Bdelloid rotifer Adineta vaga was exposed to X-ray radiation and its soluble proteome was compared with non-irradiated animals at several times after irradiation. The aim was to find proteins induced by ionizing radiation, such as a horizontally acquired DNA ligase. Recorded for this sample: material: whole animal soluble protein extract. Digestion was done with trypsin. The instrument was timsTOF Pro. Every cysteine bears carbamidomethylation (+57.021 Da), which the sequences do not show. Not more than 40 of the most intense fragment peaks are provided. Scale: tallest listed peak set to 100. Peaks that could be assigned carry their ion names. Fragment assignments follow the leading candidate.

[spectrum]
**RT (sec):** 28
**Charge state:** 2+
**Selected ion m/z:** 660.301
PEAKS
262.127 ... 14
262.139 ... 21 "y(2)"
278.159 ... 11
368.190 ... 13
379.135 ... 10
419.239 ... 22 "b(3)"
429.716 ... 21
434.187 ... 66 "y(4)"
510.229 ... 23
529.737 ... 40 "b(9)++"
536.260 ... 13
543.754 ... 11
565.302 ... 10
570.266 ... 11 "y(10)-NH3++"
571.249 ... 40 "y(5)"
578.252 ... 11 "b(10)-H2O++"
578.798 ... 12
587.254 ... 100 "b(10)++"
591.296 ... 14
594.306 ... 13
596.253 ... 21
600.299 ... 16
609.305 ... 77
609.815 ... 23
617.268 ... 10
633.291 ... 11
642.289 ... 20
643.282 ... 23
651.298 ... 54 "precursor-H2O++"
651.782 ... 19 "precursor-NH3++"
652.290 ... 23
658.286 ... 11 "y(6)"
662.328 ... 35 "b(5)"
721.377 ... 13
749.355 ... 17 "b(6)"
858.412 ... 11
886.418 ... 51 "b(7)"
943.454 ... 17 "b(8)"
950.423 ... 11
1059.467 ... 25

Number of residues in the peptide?
Number of residues: 11.

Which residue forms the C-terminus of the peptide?
Lysine [K].

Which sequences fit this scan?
{"YRVENSHGDDK": "almost certain, 98%"}

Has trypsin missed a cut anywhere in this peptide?
1 altogether: after R2.

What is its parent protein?
Bleomycin hydrolase (XAT740_LOCUS53103, A0A816DKE0, Adineta ricciae), residues 417 to 427 (shared; other genes: 8).

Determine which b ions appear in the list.
b3, b5, b6, b7, b8, b9 and b10.